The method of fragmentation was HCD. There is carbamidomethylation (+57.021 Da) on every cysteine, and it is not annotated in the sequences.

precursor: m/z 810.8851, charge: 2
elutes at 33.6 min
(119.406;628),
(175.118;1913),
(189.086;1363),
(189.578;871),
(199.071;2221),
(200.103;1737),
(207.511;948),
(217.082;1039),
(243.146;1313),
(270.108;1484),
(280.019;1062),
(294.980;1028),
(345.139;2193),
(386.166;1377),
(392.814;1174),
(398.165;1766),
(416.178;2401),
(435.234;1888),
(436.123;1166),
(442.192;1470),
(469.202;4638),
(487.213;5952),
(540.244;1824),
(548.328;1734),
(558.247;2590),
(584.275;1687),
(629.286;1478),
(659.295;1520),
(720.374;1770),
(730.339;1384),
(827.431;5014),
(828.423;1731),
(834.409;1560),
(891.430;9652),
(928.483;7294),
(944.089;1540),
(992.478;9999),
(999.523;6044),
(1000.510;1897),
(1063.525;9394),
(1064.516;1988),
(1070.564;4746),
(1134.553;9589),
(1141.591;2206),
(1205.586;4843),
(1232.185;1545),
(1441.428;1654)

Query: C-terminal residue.
Arginine, i.e. R.

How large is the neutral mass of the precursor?
The m/z less the proton mass (1.00728), all multiplied by 2, is 1619.756 Da.

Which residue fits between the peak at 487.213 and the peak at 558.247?
That is a gap of 71.034, so it matches alanine (A) (residue mass 71.037).

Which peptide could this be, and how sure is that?
#1 DTAGAAAATGNGDILM[Oxidation]R | 99%

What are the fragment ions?
992.478 [y9], 891.430 [y8], 1134.553 [y11], 1063.525 [y10], 928.483 [y9-64], 999.523 [y10-64], 487.213 [b6], 827.431 [y8-64], 1205.586 [y12], 469.202 [b6-18], 558.247 [b7], 416.178 [b5], 199.071 [b2-18], 1141.591 [y12-64], 345.139 [b4], 175.118 [y1], 435.234 [y3], 540.244 [b7-18], 720.374 [y6], 398.165 [b5-18], 200.103 [internal AGA], 548.328 [y4], 834.409 [y7], 270.108 [b3-18], 629.286 [b8], 730.339 [b9], 189.086 [a2], 217.082 [b2]

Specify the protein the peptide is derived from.
N(4)-(beta-N-acetylglucosaminyl)-L-asparaginase (AGA, P20933), residues 249 to 265.

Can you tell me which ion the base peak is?
The ion y9 accounts for m/z 992.478: the last 9 residues (TGNGDILMR), charge 1+.

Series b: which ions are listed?
b2, b4, b5, b6, b7, b8 and b9.